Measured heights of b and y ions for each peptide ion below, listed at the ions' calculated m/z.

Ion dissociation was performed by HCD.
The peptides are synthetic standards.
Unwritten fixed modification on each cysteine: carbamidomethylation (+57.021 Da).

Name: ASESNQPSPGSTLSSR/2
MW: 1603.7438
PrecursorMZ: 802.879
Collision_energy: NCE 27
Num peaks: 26
159.0764 1 b2
175.1190 1 y1
262.1510 3 y2
288.1190 2 b3
349.1830 7 y3
375.1510 3 b4
402.7141 1 y8++
462.2671 3 y4
489.1940 7 b5
494.7565 2 y10++
558.7858 2 y11++
563.3148 3 y5
615.8073 1 y12++
617.2526 25 b6
650.3468 2 y6
659.3233 2 y13++
707.3682 2 y7
714.3053 1 b7
723.8446 2 y14++
801.3373 4 b8
804.4210 27 y8
891.4531 7 y9
988.5058 100 y10
1116.5643 6 y11
1230.6073 3 y12
1317.6393 2 y13

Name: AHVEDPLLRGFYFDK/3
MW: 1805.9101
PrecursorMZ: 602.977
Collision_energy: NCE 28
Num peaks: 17
147.1128 14 y1
209.1033 76 b2
262.1397 11 y2
308.1717 22 b3
409.2082 5 y3
437.2143 3 b4
552.2413 28 b5
572.2715 1 y4
618.3302 4 b11++
628.3453 100 y10++
685.8588 8 y11++
699.8619 5 b12++
750.3801 19 y12++
773.3961 2 b13++
799.9143 45 y13++
830.9095 3 b14++
1255.6833 1 y10

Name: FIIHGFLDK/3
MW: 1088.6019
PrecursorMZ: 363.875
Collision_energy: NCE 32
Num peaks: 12
147.1128 41 y1
256.1550 2 b4++
261.1598 6 b2
262.1397 49 y2
358.6899 100 y6++
375.2238 20 y3
415.2320 9 y7++
522.2922 14 y4
568.3242 9 b5
579.3137 60 y5
716.3726 37 y6
829.4567 4 y7

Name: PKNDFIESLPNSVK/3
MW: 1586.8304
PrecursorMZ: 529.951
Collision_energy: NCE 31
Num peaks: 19
147.1128 3 y1
246.1812 1 y2
272.6581 13 y5++
329.2001 1 y6++
333.2133 5 y3
340.1979 3 b3
422.7136 3 b7++
447.2562 4 y4
455.2249 4 b4
466.2296 2 b8++
544.3090 100 y5
602.2933 28 b5
657.3930 7 y6
715.3774 33 b6
744.4250 31 y7
844.4199 11 b7
873.4677 18 y8
931.4520 17 b8
1044.5360 2 b9

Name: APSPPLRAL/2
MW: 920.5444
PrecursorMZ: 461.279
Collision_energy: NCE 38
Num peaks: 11
132.1019 2 y1
169.0972 21 b2
256.1292 5 b3
285.1921 14 y5++
333.7185 39 y6++
359.2401 4 y3
472.3242 9 y4
569.3770 100 y5
666.4297 72 y6
753.4617 59 y7
850.5145 6 y8

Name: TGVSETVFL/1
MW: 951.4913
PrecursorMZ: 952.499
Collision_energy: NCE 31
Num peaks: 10
159.0764 18 b2
258.1448 69 b3
279.1703 87 y2
345.1768 47 b4
378.2387 7 y3
474.2195 53 b5
479.2864 7 y4
575.2672 100 b6
674.3356 49 b7
821.4039 13 b8